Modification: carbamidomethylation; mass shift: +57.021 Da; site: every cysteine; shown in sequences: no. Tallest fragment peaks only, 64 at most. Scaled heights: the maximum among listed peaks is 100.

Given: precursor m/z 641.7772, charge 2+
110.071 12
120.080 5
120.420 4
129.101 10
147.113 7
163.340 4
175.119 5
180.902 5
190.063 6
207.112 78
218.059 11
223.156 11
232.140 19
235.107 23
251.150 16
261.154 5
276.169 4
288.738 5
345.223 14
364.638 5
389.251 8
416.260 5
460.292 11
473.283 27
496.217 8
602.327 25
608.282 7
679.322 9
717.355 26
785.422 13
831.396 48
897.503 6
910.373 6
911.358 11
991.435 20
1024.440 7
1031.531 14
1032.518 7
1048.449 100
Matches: {"SFGCNDEGALGR": "high"}
Modified residues: only the fixed ones | Molecular formula: C51H79N17O20S | Intensity explained: 69% | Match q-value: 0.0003 | From protein: Regulator of chromosome condensation (RCC1, P18754) | Protein positions: 90-101 | Protein's organism: Homo sapiens
Peak labels:
- 1048.449: y10
- 207.112: a2
- 831.396: y8
- 473.283: y5
- 717.355: y7
- 602.327: y6
- 235.107: b2
- 991.435: y9
- 232.140: y2
- 345.223: y3
- 218.059: int(GC)
- 496.217: y9++
- 190.063: int(GC-CO)
- 416.260: y4
- 175.119: y1
- 120.080: imm F

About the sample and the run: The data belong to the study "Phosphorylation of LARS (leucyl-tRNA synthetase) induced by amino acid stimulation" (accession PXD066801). Organism(s): Homo sapiens. The study asks which post-translational modifications leucyl-tRNA synthetase (LARS) acquires when cells are stimulated with amino acids, linked to its lysosomal, mTORC1-activating role. FLAG-tagged LARS expressed in HEK293T cells was affinity-purified after 24 h amino acid starvation or after 1 h amino acid restimulation, and the LARS gel band was analysed for phosphorylation. Recorded for this sample: strain: HEK293T; material: cells; genotype: overexpression of FLAG-tagged LARS; extract: anti-FLAG affinity purification, in-gel digest of LARS band. The protein sample was treated with trypsin for digestion. Instrument of acquisition: Orbitrap Eclipse.